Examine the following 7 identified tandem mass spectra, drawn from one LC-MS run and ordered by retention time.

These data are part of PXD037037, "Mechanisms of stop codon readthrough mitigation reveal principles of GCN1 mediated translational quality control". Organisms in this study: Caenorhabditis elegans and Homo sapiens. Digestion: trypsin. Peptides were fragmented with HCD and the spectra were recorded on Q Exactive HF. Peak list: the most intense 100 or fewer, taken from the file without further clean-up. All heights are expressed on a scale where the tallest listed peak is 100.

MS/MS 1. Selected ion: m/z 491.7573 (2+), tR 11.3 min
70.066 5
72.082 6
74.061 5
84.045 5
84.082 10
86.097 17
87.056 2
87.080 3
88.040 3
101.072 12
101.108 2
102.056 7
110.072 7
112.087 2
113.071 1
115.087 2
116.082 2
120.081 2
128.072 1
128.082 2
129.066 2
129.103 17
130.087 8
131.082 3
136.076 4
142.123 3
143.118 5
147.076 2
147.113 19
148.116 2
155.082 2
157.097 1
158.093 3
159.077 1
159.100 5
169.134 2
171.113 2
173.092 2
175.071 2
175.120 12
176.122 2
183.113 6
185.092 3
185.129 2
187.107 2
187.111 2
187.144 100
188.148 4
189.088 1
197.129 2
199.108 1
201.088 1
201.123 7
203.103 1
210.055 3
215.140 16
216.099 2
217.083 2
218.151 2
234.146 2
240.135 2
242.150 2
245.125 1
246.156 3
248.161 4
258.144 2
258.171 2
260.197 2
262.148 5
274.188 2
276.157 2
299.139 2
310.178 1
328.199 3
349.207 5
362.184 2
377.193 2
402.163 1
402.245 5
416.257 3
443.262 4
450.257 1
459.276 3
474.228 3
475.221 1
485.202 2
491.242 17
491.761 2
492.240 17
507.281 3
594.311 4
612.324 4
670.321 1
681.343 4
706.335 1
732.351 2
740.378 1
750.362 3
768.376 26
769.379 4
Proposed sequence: TISSSGTTTK
Confidence in the match: 0.99
Precursor error: +2.2 ppm | Bond coverage: 8 of 9 | Order taken from the database: T1-I2
Peak labels: 74.061 a1, 84.082 immonium K-NH3, 86.097 immonium L/I, 101.108 immonium K, 129.103 y1-H2O, 130.087 y1-NH3, 131.082 int GT-CO, 147.076 int SS-CO, 147.113 y1, 148.116 y1 isotope, 159.077 int GT, 175.071 int SS, 183.113 int IS-H2O, 185.092 int TT-H2O, 187.144 a2, 188.148 a2 isotope, 197.129 b2-H2O, 201.123 int IS, 203.103 int TT, 215.140 b2, 248.161 y2, 349.207 y3, 450.257 y4, 491.761 precursor 2+, 507.281 y5, 594.311 y6, 681.343 y7, 750.362 y8-H2O, 768.376 y8, 769.379 y8 isotope

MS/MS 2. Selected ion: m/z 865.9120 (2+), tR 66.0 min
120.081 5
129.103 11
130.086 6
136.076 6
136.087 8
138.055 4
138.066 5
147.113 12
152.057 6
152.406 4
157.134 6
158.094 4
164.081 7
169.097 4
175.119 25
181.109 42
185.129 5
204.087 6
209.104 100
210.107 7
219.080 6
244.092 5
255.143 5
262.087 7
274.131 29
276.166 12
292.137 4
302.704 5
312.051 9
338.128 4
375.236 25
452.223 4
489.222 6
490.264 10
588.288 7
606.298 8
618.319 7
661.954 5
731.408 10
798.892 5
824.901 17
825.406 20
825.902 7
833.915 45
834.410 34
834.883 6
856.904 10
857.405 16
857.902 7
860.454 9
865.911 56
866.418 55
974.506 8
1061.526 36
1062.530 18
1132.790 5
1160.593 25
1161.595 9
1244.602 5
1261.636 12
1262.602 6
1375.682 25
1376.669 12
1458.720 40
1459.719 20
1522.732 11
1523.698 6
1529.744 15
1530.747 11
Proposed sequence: HAM[+15.9949]NTVSNELQDVTR
Confidence in the match: 0.99
Precursor error: +2.4 ppm | Bond coverage: 13 of 14 | Order taken from the database: H1-A2
Peak labels: 158.094 y1-NH3, 175.119 y1, 181.109 a2, 209.104 b2, 210.107 b2 isotope, 219.080 int AM[+15.9949], 244.092 int NE, 262.087 int M[+15.9949]N, 276.166 y2, 338.128 b3-H2O, 375.236 y3, 490.264 y4, 606.298 b6-CH4SO, 618.319 y5, 731.408 y6, 833.915 precursor-CH4SO 2+, 834.410 precursor-CH4SO 2+ isotope, 856.904 precursor-H2O 2+, 857.405 precursor-NH3 2+, 857.902 precursor-NH3 2+ isotope, 860.454 y7, 865.911 precursor 2+, 866.418 precursor 2+ isotope, 974.506 y8, 1061.526 y9, 1062.530 y9 isotope, 1160.593 y10, 1161.595 y10 isotope, 1244.602 y11-NH3, 1261.636 y11, 1375.682 y12, 1458.720 y13-CH4SO, 1459.719 y13-CH4SO isotope, 1522.732 y13

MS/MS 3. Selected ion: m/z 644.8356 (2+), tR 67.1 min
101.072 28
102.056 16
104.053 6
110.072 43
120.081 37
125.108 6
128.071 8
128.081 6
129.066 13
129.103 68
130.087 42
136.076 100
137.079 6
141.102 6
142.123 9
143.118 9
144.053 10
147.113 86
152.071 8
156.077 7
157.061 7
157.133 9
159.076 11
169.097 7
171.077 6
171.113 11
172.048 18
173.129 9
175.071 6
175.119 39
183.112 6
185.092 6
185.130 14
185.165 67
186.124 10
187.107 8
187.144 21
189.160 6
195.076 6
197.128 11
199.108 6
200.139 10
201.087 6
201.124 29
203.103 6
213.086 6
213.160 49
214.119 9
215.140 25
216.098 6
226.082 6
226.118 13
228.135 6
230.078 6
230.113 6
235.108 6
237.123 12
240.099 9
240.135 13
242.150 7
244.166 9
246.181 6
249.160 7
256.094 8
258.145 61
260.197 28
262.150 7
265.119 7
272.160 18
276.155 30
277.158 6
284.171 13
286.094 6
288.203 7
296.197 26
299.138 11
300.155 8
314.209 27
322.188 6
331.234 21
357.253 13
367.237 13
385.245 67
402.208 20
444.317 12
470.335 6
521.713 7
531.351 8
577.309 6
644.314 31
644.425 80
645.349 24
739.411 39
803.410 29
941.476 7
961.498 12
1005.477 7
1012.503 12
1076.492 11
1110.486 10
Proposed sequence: LVASDPEAIM[+15.9949]AR
Confidence in the match: 0.90
Precursor error: +5.7 ppm | Bond coverage: 5 of 11 | Order taken from the database: L1-V2, S4-D5, P6-E7, A8-A11
Peak labels: 102.056 immonium E, 104.053 immonium M, 175.119 y1, 185.165 a2, 213.160 b2, 402.208 y7 2+, 577.309 y5, 739.411 y7-CH4SO, 803.410 y7, 941.476 y9-CH4SO, 1005.477 y9, 1012.503 y10-CH4SO

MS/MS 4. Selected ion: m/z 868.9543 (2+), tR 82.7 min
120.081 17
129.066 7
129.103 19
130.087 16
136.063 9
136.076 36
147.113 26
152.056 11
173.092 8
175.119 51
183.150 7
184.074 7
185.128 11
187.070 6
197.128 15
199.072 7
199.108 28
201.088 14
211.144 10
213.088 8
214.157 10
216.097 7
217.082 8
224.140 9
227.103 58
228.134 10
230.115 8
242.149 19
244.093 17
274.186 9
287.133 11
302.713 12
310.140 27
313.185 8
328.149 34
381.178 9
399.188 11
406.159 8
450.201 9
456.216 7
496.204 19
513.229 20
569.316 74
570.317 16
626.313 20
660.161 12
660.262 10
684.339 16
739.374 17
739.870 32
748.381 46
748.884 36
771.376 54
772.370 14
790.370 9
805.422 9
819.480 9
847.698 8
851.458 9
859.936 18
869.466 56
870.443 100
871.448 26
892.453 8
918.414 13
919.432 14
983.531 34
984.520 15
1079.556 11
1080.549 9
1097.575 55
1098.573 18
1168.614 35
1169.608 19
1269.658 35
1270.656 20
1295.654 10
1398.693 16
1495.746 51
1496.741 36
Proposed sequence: GALPETANIVSDGHTVR
Confidence in the match: 0.99
Precursor error: +5.0 ppm | Bond coverage: 12 of 16 | Order taken from the database: G1-A2, I9-V10, G13-T15
Peak labels: 129.066 b2, 173.092 int TA, 175.119 y1, 183.150 int LP-CO, 185.128 int AL, 199.108 int PE-CO, 211.144 int LP, 214.157 a3, 224.140 b3-H2O, 227.103 int PE, 228.134 int NI, 242.149 b3, 274.186 y2, 287.133 int TAN, 310.140 int PET-H2O, 328.149 int PET, 399.188 int PETA, 513.229 int PETAN, 569.316 y5, 570.317 y5 isotope, 626.313 int PETANI, 684.339 y6, 739.374 y14-H2O 2+, 739.870 y14-NH3 2+, 748.381 y14 2+, 748.884 y14 2+ isotope, 771.376 y7, 859.936 precursor-H2O 2+, 983.531 y9, 1079.556 y10-H2O, 1097.575 y10, 1098.573 y10 isotope, 1168.614 y11, 1169.608 y11 isotope, 1269.658 y12, 1270.656 y12 isotope, 1398.693 y13, 1495.746 y14, 1496.741 y14 isotope

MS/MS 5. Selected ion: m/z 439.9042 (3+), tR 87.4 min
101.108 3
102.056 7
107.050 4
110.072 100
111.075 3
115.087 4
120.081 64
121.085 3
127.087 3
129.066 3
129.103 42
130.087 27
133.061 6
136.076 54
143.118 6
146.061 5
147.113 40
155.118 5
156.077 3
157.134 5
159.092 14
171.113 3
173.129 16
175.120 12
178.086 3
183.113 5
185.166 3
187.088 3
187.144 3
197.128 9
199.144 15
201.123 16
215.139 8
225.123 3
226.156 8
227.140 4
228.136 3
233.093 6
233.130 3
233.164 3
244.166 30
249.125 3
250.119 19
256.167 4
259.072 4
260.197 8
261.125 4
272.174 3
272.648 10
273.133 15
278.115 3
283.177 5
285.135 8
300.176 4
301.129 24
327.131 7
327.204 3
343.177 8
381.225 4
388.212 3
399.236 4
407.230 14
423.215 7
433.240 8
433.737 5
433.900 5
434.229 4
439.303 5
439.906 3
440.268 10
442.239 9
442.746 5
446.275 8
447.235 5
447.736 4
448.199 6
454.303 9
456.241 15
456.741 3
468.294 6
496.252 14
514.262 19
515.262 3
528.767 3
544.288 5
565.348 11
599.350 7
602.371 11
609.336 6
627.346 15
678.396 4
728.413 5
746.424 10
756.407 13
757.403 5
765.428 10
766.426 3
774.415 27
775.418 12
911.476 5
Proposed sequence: EIRDLFHYPK
Confidence in the match: 0.99
Precursor error: +2.3 ppm | Bond coverage: 7 of 9 | Order taken from the database: E1-R3
Peak labels: 101.108 immonium K, 102.056 a1, 110.072 immonium H, 111.075 immonium H isotope, 120.081 immonium F, 121.085 immonium F isotope, 129.103 y1-H2O, 130.087 y1-NH3, 136.076 immonium Y, 147.113 y1, 215.139 a2, 225.123 b2-H2O, 226.156 y2-H2O, 227.140 y2-NH3, 233.130 int YP-CO, 244.166 y2, 249.125 b4-NH3 2+, 261.125 int YP, 272.648 y4 2+, 273.133 int HY-CO, 285.135 int FH, 301.129 int HY, 381.225 b3-H2O, 399.236 b3, 407.230 y3, 433.900 precursor-H2O 3+, 434.229 precursor-NH3 3+, 439.906 precursor 3+, 447.235 b7-H2O 2+, 447.736 b7-H2O 2+ isotope, 448.199 int FHY, 456.241 b7 2+, 456.741 b7 2+ isotope, 496.252 b4-H2O, 514.262 b4, 515.262 b4 isotope, 528.767 b8-H2O 2+, 544.288 y4, 599.350 a5, 609.336 b5-H2O, 627.346 b5, 746.424 a6, 756.407 b6-H2O, 774.415 b6, 775.418 b6 isotope, 911.476 b7

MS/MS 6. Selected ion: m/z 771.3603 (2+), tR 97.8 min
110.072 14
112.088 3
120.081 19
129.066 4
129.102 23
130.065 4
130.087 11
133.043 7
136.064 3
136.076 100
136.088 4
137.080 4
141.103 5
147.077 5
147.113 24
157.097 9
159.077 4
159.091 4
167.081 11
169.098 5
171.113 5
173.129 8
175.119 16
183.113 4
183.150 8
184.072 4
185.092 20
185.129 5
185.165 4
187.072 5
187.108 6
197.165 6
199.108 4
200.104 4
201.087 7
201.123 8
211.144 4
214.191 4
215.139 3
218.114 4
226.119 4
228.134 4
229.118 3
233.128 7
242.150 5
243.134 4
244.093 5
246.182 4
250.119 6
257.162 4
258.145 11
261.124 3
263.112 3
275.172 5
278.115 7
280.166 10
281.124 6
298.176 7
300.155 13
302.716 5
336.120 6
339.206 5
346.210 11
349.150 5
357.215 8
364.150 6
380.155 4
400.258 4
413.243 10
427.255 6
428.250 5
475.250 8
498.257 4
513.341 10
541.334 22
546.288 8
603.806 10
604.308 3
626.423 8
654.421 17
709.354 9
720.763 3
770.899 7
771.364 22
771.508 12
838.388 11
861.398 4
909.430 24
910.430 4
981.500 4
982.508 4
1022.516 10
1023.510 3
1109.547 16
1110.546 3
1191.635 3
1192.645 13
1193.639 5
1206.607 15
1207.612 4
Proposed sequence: GDYPSLAEYAEAQK
Confidence in the match: 0.99
Precursor error: +1.0 ppm | Bond coverage: 11 of 13 | Order taken from the database: G1-Y3
Peak labels: 129.102 y1-H2O, 130.087 y1-NH3, 136.076 immonium Y, 137.080 immonium Y isotope, 147.113 y1, 257.162 y2-H2O, 258.145 y2-NH3, 275.172 y2, 280.166 int PSL-H2O, 298.176 int PSL, 336.120 b3, 346.210 y3, 364.150 int AEY, 475.250 y4, 498.257 int PSLAE, 546.288 y5, 603.806 y11 2+, 604.308 y11 2+ isotope, 709.354 y6, 771.364 precursor 2+, 838.388 y7, 909.430 y8, 910.430 y8 isotope, 1022.516 y9, 1023.510 y9 isotope, 1109.547 y10, 1110.546 y10 isotope, 1206.607 y11, 1207.612 y11 isotope

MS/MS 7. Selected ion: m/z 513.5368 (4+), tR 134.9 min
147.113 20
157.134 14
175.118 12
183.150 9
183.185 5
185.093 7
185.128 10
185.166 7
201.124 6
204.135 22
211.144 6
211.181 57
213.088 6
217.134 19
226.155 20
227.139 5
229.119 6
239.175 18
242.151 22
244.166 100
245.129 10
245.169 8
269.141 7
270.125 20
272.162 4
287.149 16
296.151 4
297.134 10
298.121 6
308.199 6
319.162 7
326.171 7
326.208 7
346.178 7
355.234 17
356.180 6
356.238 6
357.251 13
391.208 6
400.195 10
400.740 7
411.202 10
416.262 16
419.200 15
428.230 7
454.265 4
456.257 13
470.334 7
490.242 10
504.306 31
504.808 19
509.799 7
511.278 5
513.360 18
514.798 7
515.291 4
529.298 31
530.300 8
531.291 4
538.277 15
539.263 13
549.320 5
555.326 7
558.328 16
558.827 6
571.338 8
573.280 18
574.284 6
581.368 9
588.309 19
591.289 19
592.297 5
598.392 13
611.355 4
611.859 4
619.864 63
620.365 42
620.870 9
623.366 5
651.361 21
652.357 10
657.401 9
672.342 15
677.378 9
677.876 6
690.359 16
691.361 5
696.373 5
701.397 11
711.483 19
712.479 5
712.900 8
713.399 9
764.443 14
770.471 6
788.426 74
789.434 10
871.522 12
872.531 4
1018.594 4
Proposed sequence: EGIHATVIDPFTIKPLDGK
Confidence in the match: 0.99
Precursor error: +4.0 ppm | Bond coverage: 9 of 18 | Order taken from the database: E1-A5, T6-D9, I13-K14, P15-L16
Peak labels: 147.113 y1, 204.135 y2, 272.162 a3, 296.151 b6-H2O 2+, 319.162 y3, 419.200 b4-H2O, 490.242 b5-H2O, 509.799 y9 2+, 515.291 y14 3+, 529.298 y5, 530.300 y5 isotope, 549.320 y10-H2O 2+, 558.328 y10 2+, 558.827 y10 2+ isotope, 591.289 b6-H2O, 592.297 b6-H2O isotope, 690.359 b7-H2O, 691.361 b7-H2O isotope, 713.399 y13-NH3 2+, 770.471 y7, 871.522 y8, 872.531 y8 isotope, 1018.594 y9